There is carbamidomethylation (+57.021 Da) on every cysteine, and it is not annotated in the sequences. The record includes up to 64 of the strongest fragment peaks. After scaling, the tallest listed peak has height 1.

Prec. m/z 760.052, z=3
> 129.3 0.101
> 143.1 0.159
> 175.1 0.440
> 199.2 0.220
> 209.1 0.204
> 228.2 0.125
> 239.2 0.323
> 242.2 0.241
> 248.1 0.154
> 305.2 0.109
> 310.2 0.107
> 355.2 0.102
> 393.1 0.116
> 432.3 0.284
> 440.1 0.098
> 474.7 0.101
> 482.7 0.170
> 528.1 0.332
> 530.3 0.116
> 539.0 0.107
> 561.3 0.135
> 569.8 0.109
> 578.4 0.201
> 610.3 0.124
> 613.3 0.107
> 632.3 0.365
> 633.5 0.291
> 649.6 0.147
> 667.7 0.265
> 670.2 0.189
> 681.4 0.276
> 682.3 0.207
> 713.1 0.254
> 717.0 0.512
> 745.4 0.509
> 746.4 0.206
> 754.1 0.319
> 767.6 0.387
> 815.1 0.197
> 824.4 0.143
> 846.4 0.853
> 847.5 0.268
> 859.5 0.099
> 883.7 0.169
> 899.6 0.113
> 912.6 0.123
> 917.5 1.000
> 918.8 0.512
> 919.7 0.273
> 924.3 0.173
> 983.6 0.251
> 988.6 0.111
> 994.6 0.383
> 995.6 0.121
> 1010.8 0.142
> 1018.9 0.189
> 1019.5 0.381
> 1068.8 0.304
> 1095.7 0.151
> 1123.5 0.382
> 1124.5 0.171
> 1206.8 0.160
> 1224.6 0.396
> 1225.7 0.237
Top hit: AAVAEARPLDETHATLAEAGER, firm
Mods: none
Calculated monoisotopic mass: 2277.1349 Da
Explained intensity: 65%
Backbone bonds with an ion: 15 of 21
Protein's organism: Mycolicibacterium smegmatis
Order not fixed by the main ion series: R7-D10, A19-E21
Peak identities: b2 = 143.1; y1 = 175.1; b3 = 242.2; y4 = 432.3; y10^2 = 528.1; y5 = 561.3; y11^2 = 578.4; b12^2 or y17^3 = 613.3; y6 = 632.3; b13^2 = 681.4; b14^2 = 717.0; y7 = 745.4; y7 iso1 = 746.4; parent-H2O^3 = 754.1; b15^2 = 767.6; b16-H2O^2 = 815.1; b16^2 = 824.4; y8 = 846.4; y8 iso1 = 847.5; b17^2 = 859.5; y16^2 = 883.7; y9 = 917.5; y17^2 = 918.8; b18^2 = 924.3; y18^2 = 983.6; b10 = 994.6; b10 iso1 = 995.6; y20^2 = 1068.8; b11 = 1123.5; b11 iso1 = 1124.5; b12 = 1224.6; b12 iso1 = 1225.7

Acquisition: The biological source of the sample is Mycolicibacterium smegmatis. Recorded for this sample: material: whole cells; medium: Middlebrook 7H9; time: mid-exponential phase (OD600 0.8); genotype: wild type. The proteins were cleaved with trypsin. Measured on Orbitrap Fusion. Expect fragment mass errors of up to 0.5 m/z.